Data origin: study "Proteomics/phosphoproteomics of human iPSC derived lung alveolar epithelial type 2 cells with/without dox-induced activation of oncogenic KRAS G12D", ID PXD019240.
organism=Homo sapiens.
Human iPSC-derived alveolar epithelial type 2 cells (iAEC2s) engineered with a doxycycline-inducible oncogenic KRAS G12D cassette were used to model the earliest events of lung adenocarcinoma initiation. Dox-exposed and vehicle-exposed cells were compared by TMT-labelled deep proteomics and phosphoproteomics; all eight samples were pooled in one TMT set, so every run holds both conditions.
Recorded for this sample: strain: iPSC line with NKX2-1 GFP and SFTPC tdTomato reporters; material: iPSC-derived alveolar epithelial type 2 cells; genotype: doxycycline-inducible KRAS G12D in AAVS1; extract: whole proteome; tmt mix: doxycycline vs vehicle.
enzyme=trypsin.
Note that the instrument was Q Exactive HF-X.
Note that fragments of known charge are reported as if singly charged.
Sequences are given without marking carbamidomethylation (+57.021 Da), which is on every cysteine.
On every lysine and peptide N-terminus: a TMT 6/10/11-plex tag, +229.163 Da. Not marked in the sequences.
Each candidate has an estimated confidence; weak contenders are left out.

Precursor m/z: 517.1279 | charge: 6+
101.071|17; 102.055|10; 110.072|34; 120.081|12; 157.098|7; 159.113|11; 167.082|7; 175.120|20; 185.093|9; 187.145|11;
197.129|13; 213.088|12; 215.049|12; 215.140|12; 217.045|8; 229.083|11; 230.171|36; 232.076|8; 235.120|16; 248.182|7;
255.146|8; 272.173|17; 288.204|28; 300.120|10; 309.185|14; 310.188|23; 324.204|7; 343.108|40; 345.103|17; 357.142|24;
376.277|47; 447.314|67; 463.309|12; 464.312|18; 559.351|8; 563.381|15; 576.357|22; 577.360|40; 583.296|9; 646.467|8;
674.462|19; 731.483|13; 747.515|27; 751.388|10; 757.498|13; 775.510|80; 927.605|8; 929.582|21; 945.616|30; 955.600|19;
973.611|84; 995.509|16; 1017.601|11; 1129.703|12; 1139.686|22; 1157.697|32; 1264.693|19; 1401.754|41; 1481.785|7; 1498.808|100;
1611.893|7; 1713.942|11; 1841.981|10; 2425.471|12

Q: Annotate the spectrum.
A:
175.12 y1 +R
272.17 y2 +P
583.30 y5 +SSH
751.39 y7 +PA
995.51 y9 +PF
1264.69 y11 +LR
1401.75 y12 +H
1498.81 y13 +P
1611.89 y14 +L
1841.98 y16 +ET
674.46 b2 +SK
775.51 b3 +T
973.61 b5 +PT
1157.70 b7 +PS
255.15 y2-NH3
1481.79 y13-NH3
757.50 b3-H2O
955.60 b5-H2O
1139.69 b7-H2O
646.47 a2
747.52 a3
945.62 a5
1129.70 a7
157.10 int. PS-CO
167.08 int. PS-H2O
185.09 int. PS
187.15 int. TL-CO
197.13 int. TL-H2O
215.14 int. TL
235.12 int. PH
102.06 immonium E
110.07 immonium H
120.08 immonium F
230.17 intact tag

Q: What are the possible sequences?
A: SKTPTPSVETLPHLRPFPASSHPR
Estimated probability: 0.99
Other contenders: none close

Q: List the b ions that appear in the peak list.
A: b2, b3, b5 and b7.

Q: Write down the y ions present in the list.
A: y1, y2, y5, y7, y9, y11, y12, y13, y14 and y16.

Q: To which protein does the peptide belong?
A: Calmodulin-regulated spectrin-associated protein 1 (CAMSAP1, Q5T5Y3), residues 1120 to 1143.

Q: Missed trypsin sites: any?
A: 1: after K2.